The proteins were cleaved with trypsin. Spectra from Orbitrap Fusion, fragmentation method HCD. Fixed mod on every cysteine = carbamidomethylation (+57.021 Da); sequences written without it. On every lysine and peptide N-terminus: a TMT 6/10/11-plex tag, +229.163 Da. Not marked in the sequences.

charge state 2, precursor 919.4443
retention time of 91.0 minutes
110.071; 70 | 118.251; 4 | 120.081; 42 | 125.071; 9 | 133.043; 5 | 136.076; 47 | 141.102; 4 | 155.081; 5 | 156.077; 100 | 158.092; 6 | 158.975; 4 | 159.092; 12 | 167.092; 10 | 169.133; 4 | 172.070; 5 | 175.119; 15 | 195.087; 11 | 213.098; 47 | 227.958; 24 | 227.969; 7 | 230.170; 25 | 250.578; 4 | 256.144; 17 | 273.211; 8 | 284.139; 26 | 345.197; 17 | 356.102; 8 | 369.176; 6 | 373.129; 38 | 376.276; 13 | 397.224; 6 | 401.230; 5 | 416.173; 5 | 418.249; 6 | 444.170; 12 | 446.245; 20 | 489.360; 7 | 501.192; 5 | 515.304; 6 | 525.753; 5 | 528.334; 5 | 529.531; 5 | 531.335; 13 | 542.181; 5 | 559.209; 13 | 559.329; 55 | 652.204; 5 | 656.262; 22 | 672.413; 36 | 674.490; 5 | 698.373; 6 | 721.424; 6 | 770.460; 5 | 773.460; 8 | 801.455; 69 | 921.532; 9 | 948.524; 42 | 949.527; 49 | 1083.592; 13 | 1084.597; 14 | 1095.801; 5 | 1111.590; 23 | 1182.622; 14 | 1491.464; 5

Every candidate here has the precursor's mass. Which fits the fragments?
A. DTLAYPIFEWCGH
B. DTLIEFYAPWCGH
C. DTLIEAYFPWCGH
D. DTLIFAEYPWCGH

B: DTLIEFYAPWCGH. Matched b and y ions per candidate: 7 for A, 13 for B, 11 for C and 10 for D.

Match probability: 0.99
Peak assignments: 110.071: H immonium; 120.081: F immonium; 133.043: C(cam) immonium; 136.076: Y immonium; 156.077: y1; 159.092: W immonium; 195.087: y2-H2O; 213.098: y2; 230.170: cleaved tag; 256.144: int PW-CO; 284.139: int PW; 345.197: b1; 373.129: y3; 418.249: a2; 444.170: int PWC; 446.245: b2; 501.192: int PWCG; 531.335: a3; 559.209: y4; 559.329: b3; 656.262: y5; 672.413: b4; 773.460: a5; 801.455: b5; 948.524: b6; 949.527: b6 M+1; 1083.592: a7; 1084.597: a7 M+1; 1111.590: b7; 1182.622: b8